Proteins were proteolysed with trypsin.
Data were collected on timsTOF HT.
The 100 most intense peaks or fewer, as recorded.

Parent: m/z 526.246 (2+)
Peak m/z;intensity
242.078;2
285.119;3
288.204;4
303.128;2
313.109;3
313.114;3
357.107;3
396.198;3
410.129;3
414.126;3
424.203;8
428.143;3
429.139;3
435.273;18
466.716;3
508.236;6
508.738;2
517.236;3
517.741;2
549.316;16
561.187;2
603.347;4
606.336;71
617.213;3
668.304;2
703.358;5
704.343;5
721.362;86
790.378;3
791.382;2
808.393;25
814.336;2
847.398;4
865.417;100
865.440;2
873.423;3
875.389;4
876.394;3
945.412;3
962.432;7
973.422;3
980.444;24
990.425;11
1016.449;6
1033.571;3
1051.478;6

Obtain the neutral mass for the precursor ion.
That works out to 1050.477 Da: (m/z − 1.00728) × 2.

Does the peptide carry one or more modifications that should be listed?
None to report.

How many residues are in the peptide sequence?
Residues: 10.

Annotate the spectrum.
288.204 -> y2 +IR | 435.273 -> y3 +F | 549.316 -> y4 +N | 606.336 -> y5 +G | 721.362 -> y6 +D | 808.393 -> y7 +S | 865.417 -> y8 +G | 980.444 -> y9 +D | 617.213 -> b7 | 703.358 -> y6-H2O | 704.343 -> y6-NH3 | 790.378 -> y7-H2O | 847.398 -> y8-H2O | 424.203 -> y8-H2O^2 | 962.432 -> y9-H2O | 313.114 -> b4-H2O | 428.143 -> b5-H2O | 517.236 -> p-H2O^2 | 1051.478 -> p | 517.741 -> p-H2O^2 M+1 | 791.382 -> y7-H2O M+1

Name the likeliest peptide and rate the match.
* ADGSDGNFIR, 0.99

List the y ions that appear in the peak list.
y2, y3, y4, y5, y6, y7, y8 and y9.